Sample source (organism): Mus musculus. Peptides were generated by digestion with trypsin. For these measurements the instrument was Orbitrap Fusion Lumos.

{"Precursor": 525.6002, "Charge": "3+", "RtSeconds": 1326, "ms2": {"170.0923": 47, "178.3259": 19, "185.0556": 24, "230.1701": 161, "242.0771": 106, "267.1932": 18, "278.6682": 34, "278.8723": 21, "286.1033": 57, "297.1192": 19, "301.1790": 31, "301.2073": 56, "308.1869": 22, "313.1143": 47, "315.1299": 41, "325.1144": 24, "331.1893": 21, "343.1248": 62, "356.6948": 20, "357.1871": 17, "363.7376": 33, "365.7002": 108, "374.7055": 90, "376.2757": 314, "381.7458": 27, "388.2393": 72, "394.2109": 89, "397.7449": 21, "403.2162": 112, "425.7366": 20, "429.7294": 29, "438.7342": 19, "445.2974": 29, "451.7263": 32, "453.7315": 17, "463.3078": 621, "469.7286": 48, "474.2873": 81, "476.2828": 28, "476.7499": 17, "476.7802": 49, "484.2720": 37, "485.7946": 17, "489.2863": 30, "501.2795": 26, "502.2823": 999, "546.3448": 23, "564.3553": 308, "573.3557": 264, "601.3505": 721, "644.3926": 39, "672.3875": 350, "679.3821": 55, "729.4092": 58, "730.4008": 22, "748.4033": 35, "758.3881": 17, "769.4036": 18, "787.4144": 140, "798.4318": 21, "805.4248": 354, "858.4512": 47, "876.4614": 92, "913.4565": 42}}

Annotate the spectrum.
376.2757: y1 | 463.3078: y2 | 564.3553: y3 | 679.3821: y4 | 301.2073: b1 | 388.2393: b2 | 502.2823: b3 | 601.3505: b4 | 672.3875: b5 | 729.4092: b6 | 445.2974: y2-H2O | 546.3448: y3-H2O | 331.1893: y4-H2O 2+ | 748.4033: y5-H3PO4 | 374.7055: y5-H3PO4 2+ | 805.4248: y6-H3PO4 | 403.2162: y6-H3PO4 2+ | 876.4614: y7-H3PO4 | 438.7342: y7-H3PO4 2+ | 484.2720: b3-H2O | 798.4318: b7-H3PO4 | 913.4565: b8-H3PO4 | 474.2873: a3 | 573.3557: a4 | 644.3926: a5 | 230.1701: whole tag

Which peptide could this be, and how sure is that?
(tmt)-ASNVAGS(ph)DTSK(tmt)
Reliability: 0.99

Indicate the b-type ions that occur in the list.
b1, b2, b3, b4, b5 and b6.

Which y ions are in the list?
y1, y2, y3 and y4.